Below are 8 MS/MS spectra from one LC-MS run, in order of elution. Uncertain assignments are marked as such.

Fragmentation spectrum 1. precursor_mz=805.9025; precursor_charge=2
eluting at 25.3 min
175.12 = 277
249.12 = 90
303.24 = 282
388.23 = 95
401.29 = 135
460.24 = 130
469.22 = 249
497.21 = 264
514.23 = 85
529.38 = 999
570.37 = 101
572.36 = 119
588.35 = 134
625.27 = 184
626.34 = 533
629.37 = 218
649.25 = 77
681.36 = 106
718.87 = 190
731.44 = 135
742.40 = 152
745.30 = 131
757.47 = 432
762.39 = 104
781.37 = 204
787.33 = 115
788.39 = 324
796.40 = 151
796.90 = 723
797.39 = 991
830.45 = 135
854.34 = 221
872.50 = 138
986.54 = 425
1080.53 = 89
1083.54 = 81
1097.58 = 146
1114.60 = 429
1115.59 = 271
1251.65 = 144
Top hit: SSGQHQNDKGK[+56.0262]NVR (90%)
Formula: C64H107N25O24; Theoretical neutral mass: 1609.7921 Da; Precursor mass error: -1.0 ppm; Residues the ladder does not order: G3-Q4, N12-V13
Fragment ions:
  175.12 y1+
  388.23 y3+
  469.22 a5+
  497.21 b5+
  572.36 y4+
  625.27 b6+
  626.34 y10++
  629.37 y5+
  681.36 y11-H2O++
  718.87 y12++
  757.47 y6+
  762.39 y13++
  796.90 prec-H2O++
  797.39 prec-NH3++
  854.34 b8+
  872.50 y7+
  986.54 y8+
  1097.58 y9-NH3+
  1114.60 y9+
  1251.65 y10+

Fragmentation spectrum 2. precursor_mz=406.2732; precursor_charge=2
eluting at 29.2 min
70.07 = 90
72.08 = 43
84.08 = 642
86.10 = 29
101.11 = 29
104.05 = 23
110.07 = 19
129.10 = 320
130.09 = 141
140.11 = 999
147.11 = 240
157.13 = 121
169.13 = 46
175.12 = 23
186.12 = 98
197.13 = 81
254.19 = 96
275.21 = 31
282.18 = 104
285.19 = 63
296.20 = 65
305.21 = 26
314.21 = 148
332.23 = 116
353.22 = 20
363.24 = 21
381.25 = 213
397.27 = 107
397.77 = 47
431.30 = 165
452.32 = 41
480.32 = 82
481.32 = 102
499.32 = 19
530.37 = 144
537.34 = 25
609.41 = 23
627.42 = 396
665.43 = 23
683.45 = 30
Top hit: K[+56.0262]PVVGKK (55%) / [+56.0262]-KPVVGKK (35%)
Fragment ions (top candidate):
  70.07 imm P
  72.08 imm V
  84.08 imm K-NH3
  101.11 imm K
  129.10 y1-H2O+
  130.09 y1-NH3+
  147.11 y1+
  157.13 a1+
  169.13 internal PV-CO
  186.12 internal GK
  197.13 internal PV
  254.19 a2+
  275.21 y2+
  282.18 b2+
  285.19 internal VGK
  296.20 internal PVV
  314.21 y6++
  332.23 y3+
  353.22 internal PVVG
  363.24 b3-H2O+
  381.25 b3+
  397.27 prec-H2O++
  431.30 y4+
  452.32 a4+
  480.32 b4+
  481.32 internal PVVGK
  530.37 y5+
  537.34 b5+
  627.42 y6+
  665.43 b6+

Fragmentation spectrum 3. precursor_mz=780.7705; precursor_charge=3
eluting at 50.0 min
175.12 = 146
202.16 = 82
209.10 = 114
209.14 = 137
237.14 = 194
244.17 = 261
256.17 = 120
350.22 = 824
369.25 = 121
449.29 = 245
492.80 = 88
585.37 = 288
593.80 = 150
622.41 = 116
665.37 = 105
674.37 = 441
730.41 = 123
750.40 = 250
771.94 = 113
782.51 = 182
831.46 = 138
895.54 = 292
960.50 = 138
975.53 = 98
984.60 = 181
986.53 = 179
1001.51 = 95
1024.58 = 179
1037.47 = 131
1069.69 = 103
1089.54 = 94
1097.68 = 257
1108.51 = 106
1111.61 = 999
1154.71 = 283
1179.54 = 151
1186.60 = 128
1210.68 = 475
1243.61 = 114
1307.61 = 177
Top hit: K[+56.0262]K[+56.0262]PRPPPALGPEETSASAGLPK (35%)
Fragment ions:
  244.17 y2+
  369.25 b2+
  492.80 b8++
  593.80 y12++
  622.41 b4+
  730.41 y8+
  831.46 y9+
  960.50 y10+
  984.60 b8+
  986.53 y20++
  1069.69 a9+
  1089.54 y11+
  1097.68 b9+
  1154.71 b10+
  1186.60 y12+
  1243.61 y13+

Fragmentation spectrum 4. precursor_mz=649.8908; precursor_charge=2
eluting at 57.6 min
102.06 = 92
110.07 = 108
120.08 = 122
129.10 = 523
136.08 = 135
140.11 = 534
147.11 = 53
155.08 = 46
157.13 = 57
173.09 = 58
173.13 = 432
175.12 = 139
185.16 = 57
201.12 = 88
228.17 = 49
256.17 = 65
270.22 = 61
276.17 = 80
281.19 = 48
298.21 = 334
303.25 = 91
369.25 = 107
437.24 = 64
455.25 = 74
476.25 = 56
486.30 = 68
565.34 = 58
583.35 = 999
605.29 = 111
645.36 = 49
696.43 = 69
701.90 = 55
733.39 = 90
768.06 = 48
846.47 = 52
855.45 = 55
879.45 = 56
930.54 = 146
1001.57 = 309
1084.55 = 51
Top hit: IK[+56.0262]ASFIPPLEK (90%)
Formula: C63H103N13O16; Theoretical neutral mass: 1297.7646 Da; Precursor mass error: +1.9 ppm; Residues the ladder does not order: I1-K2, S4-F5, P8-E10
Fragment ions:
  102.06 imm E
  120.08 imm F
  129.10 y1-H2O+
  147.11 y1+
  228.17 internal K[+56.0262]A-CO
  256.17 internal K[+56.0262]A
  270.22 a2+
  281.19 b2-NH3+
  298.21 b2+
  369.25 b3+
  437.24 internal PPLE
  486.30 y4+
  565.34 y5-H2O+
  583.35 y5+
  696.43 y6+
  930.54 y8+
  1001.57 y9+

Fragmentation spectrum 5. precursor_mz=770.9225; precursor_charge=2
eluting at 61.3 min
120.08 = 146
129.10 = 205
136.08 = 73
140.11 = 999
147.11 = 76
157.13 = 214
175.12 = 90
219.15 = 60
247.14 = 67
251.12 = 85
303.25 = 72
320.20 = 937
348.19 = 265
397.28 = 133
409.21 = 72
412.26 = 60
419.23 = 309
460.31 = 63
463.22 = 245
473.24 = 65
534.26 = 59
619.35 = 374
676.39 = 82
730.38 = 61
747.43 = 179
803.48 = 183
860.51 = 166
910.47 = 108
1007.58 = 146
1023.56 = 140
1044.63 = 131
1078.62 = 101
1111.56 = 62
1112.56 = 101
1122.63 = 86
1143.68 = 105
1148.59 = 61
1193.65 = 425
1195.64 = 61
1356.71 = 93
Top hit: K[+56.0262]YDAFLASESLIK (90%)
Formula: C72H113N15O22; Theoretical neutral mass: 1539.8185 Da; Precursor mass error: +7.8 ppm; Residues the ladder does not order: S8-E9, S10-I12
Fragment ions:
  120.08 imm F
  129.10 y1-H2O+
  136.08 imm Y
  147.11 y1+
  157.13 a1+
  320.20 a2+
  348.19 b2+
  419.23 internal FLAS
  460.31 y4+
  463.22 b3+
  534.26 b4+
  676.39 y6+
  747.43 y7+
  860.51 y8+
  1007.58 y9+
  1078.62 y10+
  1193.65 y11+
  1356.71 y12+

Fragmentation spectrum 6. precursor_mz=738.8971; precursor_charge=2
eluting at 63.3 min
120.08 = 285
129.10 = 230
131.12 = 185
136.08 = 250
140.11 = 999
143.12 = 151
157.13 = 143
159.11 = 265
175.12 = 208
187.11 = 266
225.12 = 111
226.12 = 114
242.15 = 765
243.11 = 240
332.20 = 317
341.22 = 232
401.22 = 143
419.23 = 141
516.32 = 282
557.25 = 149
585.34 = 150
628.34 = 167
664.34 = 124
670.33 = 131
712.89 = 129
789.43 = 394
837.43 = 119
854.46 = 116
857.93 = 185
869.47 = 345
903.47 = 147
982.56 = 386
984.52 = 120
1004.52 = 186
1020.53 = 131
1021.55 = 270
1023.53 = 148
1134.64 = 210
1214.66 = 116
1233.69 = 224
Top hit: GANQWIK[+56.0262]FK[+56.0262]SVS (40%)
Fragment ions:
  120.08 imm F
  187.11 y2-H2O+
  243.11 b3+
  557.25 b5+
  670.33 b6+
  837.43 b7-NH3+
  854.46 b7+

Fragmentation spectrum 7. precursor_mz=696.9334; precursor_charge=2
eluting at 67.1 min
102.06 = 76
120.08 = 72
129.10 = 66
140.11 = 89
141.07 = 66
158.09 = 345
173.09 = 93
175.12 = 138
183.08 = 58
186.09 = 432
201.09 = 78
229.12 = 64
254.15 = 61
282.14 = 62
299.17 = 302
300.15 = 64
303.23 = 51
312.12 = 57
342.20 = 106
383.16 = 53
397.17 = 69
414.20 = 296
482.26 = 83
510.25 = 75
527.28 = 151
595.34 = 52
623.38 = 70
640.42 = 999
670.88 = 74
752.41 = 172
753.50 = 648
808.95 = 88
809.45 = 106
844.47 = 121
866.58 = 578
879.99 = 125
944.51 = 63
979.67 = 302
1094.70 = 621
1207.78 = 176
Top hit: NALDLLLPK[+56.0262]LAR (90%)
Formula: C64H113N17O17; Theoretical neutral mass: 1391.8500 Da; Precursor mass error: +1.6 ppm; Residues the ladder does not order: N1-A2, P8-A11
Fragment ions:
  158.09 a2+
  175.12 y1+
  186.09 b2+
  229.12 internal LD
  282.14 b3-NH3+
  299.17 b3+
  342.20 internal LDL
  397.17 b4-NH3+
  414.20 b4+
  510.25 b5-NH3+
  527.28 b5+
  640.42 y5+
  753.50 y6+
  866.58 y7+
  979.67 y8+
  1094.70 y9+
  1207.78 y10+

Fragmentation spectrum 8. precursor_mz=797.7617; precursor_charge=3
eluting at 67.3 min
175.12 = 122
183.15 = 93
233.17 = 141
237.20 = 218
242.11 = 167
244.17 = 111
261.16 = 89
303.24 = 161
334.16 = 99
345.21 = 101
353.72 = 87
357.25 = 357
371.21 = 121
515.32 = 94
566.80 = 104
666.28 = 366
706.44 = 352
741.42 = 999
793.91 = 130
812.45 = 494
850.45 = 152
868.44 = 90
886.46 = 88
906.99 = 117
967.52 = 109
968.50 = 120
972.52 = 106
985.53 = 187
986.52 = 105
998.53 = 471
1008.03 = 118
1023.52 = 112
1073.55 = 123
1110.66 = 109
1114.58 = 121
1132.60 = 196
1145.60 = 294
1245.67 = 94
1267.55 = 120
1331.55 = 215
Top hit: ESKK[+56.0262]EDLVFIFWAPESAPLK via the M+1 peak (20%) / ESK[+56.0262]KEDLVFIFWAPESAPLK via the M+1 peak (20%)
Fragment ions (top candidate):
  233.17 internal FI-CO
  261.16 internal FI
  334.16 internal FW
  357.25 y3+
  371.21 y7++
  515.32 y5+
  566.80 b9++
  741.42 y7+
  812.45 y8+
  868.44 b7-H2O+
  886.46 b7+
  967.52 b8-H2O+
  968.50 b8-NH3+
  985.53 b8+
  998.53 y9+
  1114.58 b9-H2O+
  1132.60 b9+
  1145.60 y10+
  1245.67 b10+

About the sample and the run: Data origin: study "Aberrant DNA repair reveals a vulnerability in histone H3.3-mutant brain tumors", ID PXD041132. The sample was taken from Homo sapiens. Sample conditions: strain: U2OS; material: cells (histone gel bands from total extract). Digest: trypsin. Acquisition: HCD on Q Exactive HF.